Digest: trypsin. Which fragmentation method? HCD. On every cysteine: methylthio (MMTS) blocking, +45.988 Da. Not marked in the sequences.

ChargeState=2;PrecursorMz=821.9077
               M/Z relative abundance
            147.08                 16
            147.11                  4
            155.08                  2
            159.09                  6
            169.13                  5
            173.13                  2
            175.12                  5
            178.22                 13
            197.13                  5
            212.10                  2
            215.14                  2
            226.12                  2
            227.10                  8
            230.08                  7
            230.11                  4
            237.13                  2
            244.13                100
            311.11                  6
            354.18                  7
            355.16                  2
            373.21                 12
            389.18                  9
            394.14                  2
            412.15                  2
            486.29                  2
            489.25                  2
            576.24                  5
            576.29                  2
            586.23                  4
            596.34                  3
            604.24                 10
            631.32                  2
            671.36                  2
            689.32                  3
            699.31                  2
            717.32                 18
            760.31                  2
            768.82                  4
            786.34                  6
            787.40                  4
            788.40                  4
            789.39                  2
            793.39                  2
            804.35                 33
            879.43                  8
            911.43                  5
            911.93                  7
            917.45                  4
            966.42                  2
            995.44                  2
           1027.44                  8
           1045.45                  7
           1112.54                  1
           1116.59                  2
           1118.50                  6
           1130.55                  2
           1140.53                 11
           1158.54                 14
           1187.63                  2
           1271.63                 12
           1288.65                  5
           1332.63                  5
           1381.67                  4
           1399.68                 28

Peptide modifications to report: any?
No, none.

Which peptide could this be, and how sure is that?
DYTSHLSPGSIIQPQ (confidence 99%)

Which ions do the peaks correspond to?
147.08 -> y1+ +Q, 244.13 -> y2+ +P, 604.24 -> b5+, 717.32 -> b6+ +L, 804.35 -> b7+ +S, 1045.45 -> b10+ +PGS, 1158.54 -> b11+ +I, 1271.63 -> b12+ +I, 1399.68 -> b13+ +Q, 226.12 -> y2-H2O+, 227.10 -> y2-NH3+, 354.18 -> y3-H2O+, 355.16 -> y3-NH3+, 586.23 -> b5-H2O+, 699.31 -> b6-H2O+, 786.34 -> b7-H2O+, 1027.44 -> b10-H2O+, 1140.53 -> b11-H2O+, 1381.67 -> b13-H2O+, 576.24 -> a5+, 689.32 -> a6+, 1130.55 -> a11+, 155.08 -> internal PG, 596.34 -> internal PGSIIQ

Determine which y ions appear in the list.
y1 and y2.

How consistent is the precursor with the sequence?
Calculated m/z: 821.9072; error: +0.6 ppm.

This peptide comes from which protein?
Nuclear receptor corepressor 2 (Ncor2, Q9WU42), residues 48 to 62.

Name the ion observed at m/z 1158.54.
That peak, m/z 1158.54, is b11+: the first 11 residues (DYTSHLSPGSI), charge 1+.